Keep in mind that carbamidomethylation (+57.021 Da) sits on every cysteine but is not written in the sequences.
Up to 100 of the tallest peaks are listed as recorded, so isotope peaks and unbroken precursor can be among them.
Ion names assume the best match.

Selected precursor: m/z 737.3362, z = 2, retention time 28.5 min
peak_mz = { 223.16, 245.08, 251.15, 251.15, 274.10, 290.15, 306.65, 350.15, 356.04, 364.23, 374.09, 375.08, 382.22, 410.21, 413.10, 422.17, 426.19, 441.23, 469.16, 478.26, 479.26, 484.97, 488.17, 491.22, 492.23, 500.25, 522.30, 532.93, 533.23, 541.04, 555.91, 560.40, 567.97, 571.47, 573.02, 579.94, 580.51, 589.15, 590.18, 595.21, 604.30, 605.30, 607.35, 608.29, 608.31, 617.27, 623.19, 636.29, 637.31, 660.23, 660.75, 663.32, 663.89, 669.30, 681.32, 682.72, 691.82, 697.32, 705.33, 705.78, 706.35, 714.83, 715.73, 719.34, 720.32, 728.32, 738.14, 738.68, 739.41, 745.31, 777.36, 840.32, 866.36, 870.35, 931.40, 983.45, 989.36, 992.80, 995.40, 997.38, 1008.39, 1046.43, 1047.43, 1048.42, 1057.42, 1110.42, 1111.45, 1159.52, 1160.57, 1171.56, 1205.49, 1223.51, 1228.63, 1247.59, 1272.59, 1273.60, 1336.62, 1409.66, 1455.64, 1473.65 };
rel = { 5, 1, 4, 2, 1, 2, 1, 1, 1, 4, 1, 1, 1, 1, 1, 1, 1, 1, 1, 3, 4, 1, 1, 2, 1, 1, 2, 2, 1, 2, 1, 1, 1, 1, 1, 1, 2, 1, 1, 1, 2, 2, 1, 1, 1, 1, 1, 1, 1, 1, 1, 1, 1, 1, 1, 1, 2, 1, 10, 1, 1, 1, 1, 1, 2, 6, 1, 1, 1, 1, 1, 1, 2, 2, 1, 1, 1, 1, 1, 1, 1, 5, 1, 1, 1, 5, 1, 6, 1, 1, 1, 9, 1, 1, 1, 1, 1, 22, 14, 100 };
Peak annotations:
* 1473.65 = p
* 705.33 = p-CH4SO++
* 1223.51 = y10
* 728.32 = p-H2O++
* 1110.42 = y9
* 223.16 = a2
* 1046.43 = y9-CH4SO
* 364.23 = b3
* 479.26 = b4
* 251.15 = b2
* 604.30 = y5
* 491.22 = y4
* 870.35 = b7
* 290.15 = y2
* 605.30 = y5 iso1
* 866.36 = y7
* 719.34 = y6
* 983.45 = b8
* 1273.60 = y11-CH4SO iso1
* 995.40 = y8
* 931.40 = y8-CH4SO
* 1272.59 = y11-CH4SO
* 492.23 = y4 iso1
* 1205.49 = y10-H2O
* 608.29 = b5
* 1047.43 = y9-CH4SO iso1
Proposed sequence: HLIDEM[+15.9949]DLNSDR (0.99)
PTMs: oxidation on M6; Calculated mass: 1472.6566 Da; Error: +0.9 ppm; Explained intensity: 60%; Bond coverage: 8 of 11; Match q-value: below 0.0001; Protein: Reticulocalbin-2 (RCN2, Q0VCQ9); Species: Bos taurus; Precursor neutral mass: 1472.658 Da; Order taken from the database: H1-L2, N9-S10, D11-R12

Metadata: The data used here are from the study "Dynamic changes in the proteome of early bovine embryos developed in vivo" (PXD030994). The sample was sourced from Bos taurus. Conditions of this sample: strain: Holstein (donor dams); material: pooled embryos; setting: developed in vivo; time: 8-12 cell stage. Enzyme used for proteolysis: trypsin. Measurements were performed with timsTOF Pro as the instrument.